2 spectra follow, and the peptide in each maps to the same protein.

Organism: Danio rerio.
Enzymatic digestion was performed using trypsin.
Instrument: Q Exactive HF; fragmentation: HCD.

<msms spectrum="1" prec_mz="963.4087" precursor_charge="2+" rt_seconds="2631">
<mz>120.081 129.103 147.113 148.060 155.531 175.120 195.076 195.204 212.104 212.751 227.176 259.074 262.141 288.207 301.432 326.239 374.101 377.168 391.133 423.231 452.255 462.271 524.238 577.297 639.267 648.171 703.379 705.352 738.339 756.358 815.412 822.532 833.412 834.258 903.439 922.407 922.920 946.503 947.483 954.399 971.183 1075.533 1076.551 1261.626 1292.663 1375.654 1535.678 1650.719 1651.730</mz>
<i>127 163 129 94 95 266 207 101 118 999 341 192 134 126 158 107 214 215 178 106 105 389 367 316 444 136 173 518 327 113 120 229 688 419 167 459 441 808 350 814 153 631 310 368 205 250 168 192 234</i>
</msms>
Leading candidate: QM[+15.9949]DC[+57.0215]NWELQQDSSIR
Certainty: 99%
Peak labels:
954.399,p-H2O++
946.503,y8+
833.412,y7+
1075.533,y9+
705.352,y6+
834.258,b6-NH3+
462.271,y4+
1261.626,y10+
577.297,y5+
175.120,y1+
1375.654,y11+
1651.730,y13+ M+1
374.101,b3-NH3+
259.074,b2-NH3+
1650.719,y13+
391.133,b3+
1535.678,y12+
648.171,b5-NH3+
288.207,y2+
815.412,y7-H2O+
212.104,b2-CH4SO+

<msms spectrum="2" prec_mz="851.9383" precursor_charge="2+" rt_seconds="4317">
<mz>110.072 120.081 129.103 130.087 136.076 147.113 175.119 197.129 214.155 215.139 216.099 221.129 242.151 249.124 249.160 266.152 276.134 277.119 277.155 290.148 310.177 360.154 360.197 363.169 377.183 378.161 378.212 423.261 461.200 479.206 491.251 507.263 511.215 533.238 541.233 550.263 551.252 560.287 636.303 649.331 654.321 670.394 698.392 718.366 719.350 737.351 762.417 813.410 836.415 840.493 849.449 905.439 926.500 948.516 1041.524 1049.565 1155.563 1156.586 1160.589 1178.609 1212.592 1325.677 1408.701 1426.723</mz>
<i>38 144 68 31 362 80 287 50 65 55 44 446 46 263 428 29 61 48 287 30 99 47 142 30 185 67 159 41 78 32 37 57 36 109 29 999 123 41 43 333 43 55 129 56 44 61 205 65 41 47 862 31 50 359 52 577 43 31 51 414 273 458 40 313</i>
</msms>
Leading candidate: YLTFETVSLVPYDR
Certainty: 99%
Peak labels:
550.263,y4+
849.449,y7+
1049.565,y9+
1325.677,y11+
221.129,int. TF-CO
249.160,a2+
1178.609,y10+
136.076,immonium Y
948.516,y8+
649.331,y5+
1426.723,y12+
277.155,b2+
175.119,y1+
249.124,int. TF
762.417,y6+
120.081,immonium F
360.197,b3-H2O+
533.238,y4-NH3+
737.351,b6-H2O+
507.263,b4-H2O+
215.139,int. LT
1160.589,y10-H2O+
197.129,int. VP
277.119,int. FE
654.321,b5+
636.303,b5-H2O+
836.415,b7-H2O+
491.251,int. LTFE
290.148,y2+

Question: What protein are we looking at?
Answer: X-prolyl aminopeptidase (aminopeptidase P) 2, membrane-bound (xpnpep2, Q6ZM25).

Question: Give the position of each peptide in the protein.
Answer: QMDCNWELQQDSSIR (150-164), YLTFETVSLVPYDR (612-625).

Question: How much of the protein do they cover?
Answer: covered=29; length=703 residues; coverage=4%